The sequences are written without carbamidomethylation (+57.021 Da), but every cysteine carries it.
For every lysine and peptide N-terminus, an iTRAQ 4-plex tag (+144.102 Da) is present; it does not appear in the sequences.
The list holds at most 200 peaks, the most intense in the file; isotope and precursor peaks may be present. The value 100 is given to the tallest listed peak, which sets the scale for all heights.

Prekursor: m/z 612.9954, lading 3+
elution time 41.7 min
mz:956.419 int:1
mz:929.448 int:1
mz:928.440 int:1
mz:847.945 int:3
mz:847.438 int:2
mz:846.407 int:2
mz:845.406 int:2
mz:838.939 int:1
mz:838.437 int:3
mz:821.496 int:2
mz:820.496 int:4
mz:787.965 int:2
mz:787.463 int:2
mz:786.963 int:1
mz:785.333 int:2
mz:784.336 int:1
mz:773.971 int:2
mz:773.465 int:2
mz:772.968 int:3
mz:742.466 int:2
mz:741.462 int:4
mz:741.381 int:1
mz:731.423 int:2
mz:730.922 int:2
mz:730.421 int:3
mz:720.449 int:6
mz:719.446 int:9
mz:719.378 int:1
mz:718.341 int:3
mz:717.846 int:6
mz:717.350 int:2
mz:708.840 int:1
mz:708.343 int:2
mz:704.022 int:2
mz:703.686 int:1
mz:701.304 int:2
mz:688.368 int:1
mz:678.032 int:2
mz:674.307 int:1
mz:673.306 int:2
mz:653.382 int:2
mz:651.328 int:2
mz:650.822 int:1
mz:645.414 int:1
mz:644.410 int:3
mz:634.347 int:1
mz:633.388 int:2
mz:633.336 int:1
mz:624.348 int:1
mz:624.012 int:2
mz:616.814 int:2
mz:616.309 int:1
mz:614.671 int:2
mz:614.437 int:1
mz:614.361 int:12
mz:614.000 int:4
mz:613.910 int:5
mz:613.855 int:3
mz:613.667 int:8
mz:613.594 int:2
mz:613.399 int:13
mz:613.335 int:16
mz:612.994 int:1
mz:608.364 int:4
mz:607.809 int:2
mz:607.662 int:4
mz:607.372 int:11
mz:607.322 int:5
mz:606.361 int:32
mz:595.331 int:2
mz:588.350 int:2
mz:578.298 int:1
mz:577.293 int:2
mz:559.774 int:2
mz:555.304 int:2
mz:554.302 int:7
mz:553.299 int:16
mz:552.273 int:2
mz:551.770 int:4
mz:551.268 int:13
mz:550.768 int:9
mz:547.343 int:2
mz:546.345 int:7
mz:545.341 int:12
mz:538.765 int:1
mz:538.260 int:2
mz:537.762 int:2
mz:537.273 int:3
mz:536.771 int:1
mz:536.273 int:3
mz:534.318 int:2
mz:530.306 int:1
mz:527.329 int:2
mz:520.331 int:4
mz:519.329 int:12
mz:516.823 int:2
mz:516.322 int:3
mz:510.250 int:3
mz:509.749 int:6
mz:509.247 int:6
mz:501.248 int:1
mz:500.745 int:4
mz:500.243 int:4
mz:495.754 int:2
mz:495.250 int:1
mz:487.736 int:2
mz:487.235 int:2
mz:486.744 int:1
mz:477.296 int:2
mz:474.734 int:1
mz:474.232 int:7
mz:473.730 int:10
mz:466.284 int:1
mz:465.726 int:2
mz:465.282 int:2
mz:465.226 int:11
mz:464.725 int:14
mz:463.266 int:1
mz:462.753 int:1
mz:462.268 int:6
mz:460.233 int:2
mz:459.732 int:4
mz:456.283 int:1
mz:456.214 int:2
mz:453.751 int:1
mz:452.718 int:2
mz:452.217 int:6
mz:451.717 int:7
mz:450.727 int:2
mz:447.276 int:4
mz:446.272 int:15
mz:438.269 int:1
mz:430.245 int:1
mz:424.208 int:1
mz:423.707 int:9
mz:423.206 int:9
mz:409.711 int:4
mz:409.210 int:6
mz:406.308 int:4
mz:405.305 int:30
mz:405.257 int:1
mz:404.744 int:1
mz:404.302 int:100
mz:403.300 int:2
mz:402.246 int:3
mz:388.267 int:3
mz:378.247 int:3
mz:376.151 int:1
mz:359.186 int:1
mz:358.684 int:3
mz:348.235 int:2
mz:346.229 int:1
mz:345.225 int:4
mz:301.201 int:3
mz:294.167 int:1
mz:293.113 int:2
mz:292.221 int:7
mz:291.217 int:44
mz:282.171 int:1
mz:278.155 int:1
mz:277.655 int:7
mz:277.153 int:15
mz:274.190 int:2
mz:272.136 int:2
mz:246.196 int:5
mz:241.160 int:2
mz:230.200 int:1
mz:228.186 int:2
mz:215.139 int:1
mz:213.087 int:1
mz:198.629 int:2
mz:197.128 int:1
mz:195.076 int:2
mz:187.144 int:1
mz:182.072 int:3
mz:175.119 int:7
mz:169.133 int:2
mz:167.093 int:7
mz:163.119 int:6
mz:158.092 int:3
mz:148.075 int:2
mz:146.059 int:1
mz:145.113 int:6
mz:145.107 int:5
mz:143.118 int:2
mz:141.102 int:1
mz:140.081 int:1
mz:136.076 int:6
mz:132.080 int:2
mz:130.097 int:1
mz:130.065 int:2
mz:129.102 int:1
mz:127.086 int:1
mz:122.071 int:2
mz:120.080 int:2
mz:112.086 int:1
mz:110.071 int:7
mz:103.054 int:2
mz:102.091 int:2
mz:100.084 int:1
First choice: HRDYETATLSDIK
How sure: confident, 99%
Modifications: only the fixed ones; Chemical formula: C74[13C]6H129N21[15N]2O26; Calculated monoisotopic mass: 1835.9621 Da; Mass error: +1.2 ppm; Protein: Alpha-actinin-4 (ACTN4, O43707); Protein's organism: Homo sapiens; Stretches of unproven order: none
Fragment assignments:
110.071 → immonium H
112.086 → immonium R-NH3
136.076 → immonium Y
187.144 → internal-TL-CO
197.128 → internal-TL-H2O
215.139 → internal-TL
272.136 → internal-RD
274.190 → y1-NH3
277.153 → b3^2
277.655 → b3^2 isotope
278.155 → b3^2 2nd isotope
282.171 → b1
291.217 → y1
292.221 → y1 isotope
293.113 → internal-YE
358.684 → b4^2
359.186 → b4^2 isotope
404.302 → y2
405.305 → y2 isotope
406.308 → y2 2nd isotope
423.206 → b5^2
438.269 → b2
446.272 → y7^2
464.725 → b6-H2O^2
465.226 → b6-H2O^2 isotope
465.726 → b6-H2O^2 2nd isotope
473.730 → b6^2
474.232 → b6^2 isotope
474.734 → b6^2 2nd isotope
500.243 → b7-H2O^2
500.745 → b7-H2O^2 isotope
501.248 → b7-H2O^2 2nd isotope
509.247 → b7^2
509.749 → b7^2 isotope
510.250 → b7^2 2nd isotope
519.329 → y3
520.331 → y3 isotope
536.273 → b3-NH3
550.768 → b8-H2O^2
553.299 → b3
554.302 → b3 isotope
555.304 → b3 2nd isotope
559.774 → b8^2
588.350 → y4-H2O
606.361 → y4
607.322 → p-NH3^3
607.662 → p-NH3^3 isotope
607.809 → b9-NH3^2
612.994 → p^3
616.309 → b9^2
650.822 → b10-H2O^2
651.328 → b10-H2O^2 isotope
708.343 → b11-H2O^2
708.840 → b11-H2O^2 isotope
717.350 → b11^2
719.446 → y5
720.449 → y5 isotope
820.496 → y6
821.496 → y6 isotope
845.406 → b5
928.440 → b6-H2O
929.448 → b6-H2O isotope

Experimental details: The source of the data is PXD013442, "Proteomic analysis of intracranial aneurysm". The sample under study is from Homo sapiens. The study examines the proteomic basis of intracranial aneurysm formation, rupture and subsequent cerebral vasospasm. Pooled brain vessel tissue and serum from three patient subgroups with intracranial aneurysm and a control group without cerebrovascular disorder were compared by iTRAQ labelling, with each run holding all four groups. Sample conditions: material: brain vessel tissue; groups in itraq mix: control and three intracranial aneurysm subgroups (pooled). The digest was prepared with trypsin. Instrument and fragmentation method: LTQ Orbitrap, HCD.